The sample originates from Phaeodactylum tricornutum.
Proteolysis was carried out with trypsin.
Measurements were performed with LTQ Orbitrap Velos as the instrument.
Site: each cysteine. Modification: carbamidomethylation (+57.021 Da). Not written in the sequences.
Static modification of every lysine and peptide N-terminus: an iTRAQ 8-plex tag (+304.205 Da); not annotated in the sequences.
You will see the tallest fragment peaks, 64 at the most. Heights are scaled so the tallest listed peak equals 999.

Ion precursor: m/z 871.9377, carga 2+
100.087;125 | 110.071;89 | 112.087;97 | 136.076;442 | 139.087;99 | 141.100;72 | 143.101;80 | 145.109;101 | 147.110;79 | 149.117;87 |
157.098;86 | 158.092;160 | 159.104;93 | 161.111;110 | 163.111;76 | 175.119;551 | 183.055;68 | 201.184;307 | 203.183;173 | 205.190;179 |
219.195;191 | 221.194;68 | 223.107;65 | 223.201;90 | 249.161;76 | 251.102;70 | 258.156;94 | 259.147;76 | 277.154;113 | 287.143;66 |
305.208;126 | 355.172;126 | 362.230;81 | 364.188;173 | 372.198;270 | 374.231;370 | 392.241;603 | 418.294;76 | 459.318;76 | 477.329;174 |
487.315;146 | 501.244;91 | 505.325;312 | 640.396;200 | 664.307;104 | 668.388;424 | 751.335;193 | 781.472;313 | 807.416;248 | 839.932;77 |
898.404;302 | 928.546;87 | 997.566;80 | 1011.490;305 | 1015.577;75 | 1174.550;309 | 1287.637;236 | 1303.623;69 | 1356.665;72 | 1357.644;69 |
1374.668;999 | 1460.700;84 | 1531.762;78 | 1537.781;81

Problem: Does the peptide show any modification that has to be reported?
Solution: Yes, it is modified: oxidation on M10.

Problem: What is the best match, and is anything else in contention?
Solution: SLYLFSYENM[Oxidation]R [99%]

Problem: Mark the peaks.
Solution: [(112.09, "immonium R-NH3"), (136.08, "immonium Y"), (158.09, "y1-NH3"), (175.12, "y1"), (258.16, "y2-CH4SO"), (372.20, "y3-CH4SO"), (392.24, "b1"), (477.33, "a2"), (487.32, "b2-H2O"), (505.33, "b2"), (640.40, "a3"), (668.39, "b3"), (751.34, "y6-CH4SO"), (781.47, "b4"), (839.93, "prec-CH4SO(2+)"), (898.40, "y7-CH4SO"), (928.55, "b5"), (997.57, "b6-H2O"), (1011.49, "y8-CH4SO"), (1015.58, "b6"), (1174.55, "y9-CH4SO"), (1287.64, "y10-CH4SO")]